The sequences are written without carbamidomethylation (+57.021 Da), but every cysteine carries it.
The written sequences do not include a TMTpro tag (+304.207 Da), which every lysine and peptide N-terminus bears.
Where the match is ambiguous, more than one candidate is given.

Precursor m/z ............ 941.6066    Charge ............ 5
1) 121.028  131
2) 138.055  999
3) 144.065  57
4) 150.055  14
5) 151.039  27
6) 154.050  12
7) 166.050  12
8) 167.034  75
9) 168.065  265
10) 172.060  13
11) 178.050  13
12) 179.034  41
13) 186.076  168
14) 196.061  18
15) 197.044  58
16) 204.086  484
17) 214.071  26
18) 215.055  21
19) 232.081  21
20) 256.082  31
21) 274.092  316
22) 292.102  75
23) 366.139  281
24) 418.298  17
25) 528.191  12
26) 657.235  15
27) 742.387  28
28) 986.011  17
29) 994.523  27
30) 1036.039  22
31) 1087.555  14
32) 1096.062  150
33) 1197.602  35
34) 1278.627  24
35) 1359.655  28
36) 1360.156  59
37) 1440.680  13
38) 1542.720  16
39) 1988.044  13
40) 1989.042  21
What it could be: no reliable match

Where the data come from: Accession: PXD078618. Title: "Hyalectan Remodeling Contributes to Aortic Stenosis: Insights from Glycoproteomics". Taxon: Homo sapiens. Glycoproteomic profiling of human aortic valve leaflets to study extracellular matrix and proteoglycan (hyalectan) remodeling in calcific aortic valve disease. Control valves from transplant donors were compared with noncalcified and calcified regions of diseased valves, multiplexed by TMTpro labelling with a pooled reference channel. Proteolysis: trypsin. Instrument: Orbitrap Ascend; fragmentation: HCD.